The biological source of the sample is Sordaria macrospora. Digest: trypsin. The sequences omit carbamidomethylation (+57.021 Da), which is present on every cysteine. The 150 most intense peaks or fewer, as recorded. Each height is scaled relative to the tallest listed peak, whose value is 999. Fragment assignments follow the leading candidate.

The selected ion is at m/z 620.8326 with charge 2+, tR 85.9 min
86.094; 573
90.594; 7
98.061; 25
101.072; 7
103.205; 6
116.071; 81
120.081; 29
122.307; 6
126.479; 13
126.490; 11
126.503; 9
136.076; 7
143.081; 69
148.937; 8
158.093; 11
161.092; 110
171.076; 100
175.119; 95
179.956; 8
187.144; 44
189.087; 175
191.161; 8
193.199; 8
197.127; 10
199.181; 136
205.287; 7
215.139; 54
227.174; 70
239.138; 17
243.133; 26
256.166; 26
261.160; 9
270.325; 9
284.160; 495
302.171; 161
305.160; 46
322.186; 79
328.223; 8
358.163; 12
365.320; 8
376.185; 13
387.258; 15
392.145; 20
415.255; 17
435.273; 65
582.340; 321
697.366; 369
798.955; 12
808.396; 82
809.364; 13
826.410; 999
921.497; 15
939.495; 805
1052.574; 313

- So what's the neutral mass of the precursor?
  The expression (m/z − 1.00728) × 2 evaluates to 1239.651 Da.

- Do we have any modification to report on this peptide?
  Modifications to report: none.

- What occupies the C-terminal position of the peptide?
  R, that is, arginine.

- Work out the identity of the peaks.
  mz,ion
120.081,imm F
158.093,y1-NH3
161.092,a2
171.076,b2-H2O
175.119,y1
187.144,int. TL-CO
189.087,b2
197.127,int. TL-H2O
199.181,int. LL-CO
215.139,int. TL
227.174,int. LL
243.133,int. LE
261.160,int. FI
284.160,b3-H2O
302.171,b3
305.160,y2-NH3
322.186,y2
328.223,int. TLL
358.163,int. LED
376.185,int. DFI
387.258,a4
392.145,int. EDF
415.255,b4
435.273,y3
582.340,y4
697.366,y5
808.396,y6-H2O
826.410,y6
939.495,y7
1052.574,y8

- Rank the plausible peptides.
  STLLEDFIFR
Confidence: 99%
Not ruled out: n/a

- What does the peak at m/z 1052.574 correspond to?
  The peak at m/z 1052.574 is y8: the last 8 residues (LLEDFIFR), charge 1+.

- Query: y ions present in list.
  y1, y2, y3, y4, y5, y6, y7 and y8.

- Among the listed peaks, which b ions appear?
  b2, b3 and b4.